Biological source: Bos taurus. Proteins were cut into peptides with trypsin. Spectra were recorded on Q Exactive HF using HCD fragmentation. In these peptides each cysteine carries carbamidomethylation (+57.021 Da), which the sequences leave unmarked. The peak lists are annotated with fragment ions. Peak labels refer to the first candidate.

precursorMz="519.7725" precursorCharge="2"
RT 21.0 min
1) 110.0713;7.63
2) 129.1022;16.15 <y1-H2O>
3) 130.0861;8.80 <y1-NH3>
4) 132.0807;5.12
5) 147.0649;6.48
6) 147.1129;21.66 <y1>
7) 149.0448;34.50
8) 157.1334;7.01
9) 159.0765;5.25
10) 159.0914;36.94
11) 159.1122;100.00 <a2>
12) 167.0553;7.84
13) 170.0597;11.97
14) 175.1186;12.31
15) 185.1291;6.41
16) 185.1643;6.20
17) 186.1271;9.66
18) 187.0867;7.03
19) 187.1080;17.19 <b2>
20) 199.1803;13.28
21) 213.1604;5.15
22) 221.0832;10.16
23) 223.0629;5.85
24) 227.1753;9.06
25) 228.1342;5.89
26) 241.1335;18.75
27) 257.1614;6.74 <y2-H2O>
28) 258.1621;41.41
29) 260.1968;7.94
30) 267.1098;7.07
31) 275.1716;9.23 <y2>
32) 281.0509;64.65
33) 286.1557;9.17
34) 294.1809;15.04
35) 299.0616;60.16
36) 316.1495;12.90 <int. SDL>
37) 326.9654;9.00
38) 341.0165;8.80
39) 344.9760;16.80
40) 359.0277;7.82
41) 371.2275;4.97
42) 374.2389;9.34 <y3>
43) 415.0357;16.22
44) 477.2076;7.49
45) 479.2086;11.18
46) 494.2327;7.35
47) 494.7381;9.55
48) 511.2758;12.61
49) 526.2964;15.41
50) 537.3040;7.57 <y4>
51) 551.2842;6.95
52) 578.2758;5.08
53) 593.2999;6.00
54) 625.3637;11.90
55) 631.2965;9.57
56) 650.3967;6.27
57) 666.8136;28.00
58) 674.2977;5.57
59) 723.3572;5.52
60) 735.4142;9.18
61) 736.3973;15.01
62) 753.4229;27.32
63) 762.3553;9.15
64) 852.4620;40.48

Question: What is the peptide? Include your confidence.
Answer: SVSDLYVQK, fairly confident, 90%

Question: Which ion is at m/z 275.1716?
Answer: At m/z 275.1716: y2, corresponding to the last 2 residues (QK), charge 1+.

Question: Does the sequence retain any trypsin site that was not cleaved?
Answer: No missed cleavages.

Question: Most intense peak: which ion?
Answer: The ion a2 accounts for m/z 159.1122: the first 2 residues (SV), charge 1+, minus CO.

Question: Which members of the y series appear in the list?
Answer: y1, y2, y3 and y4.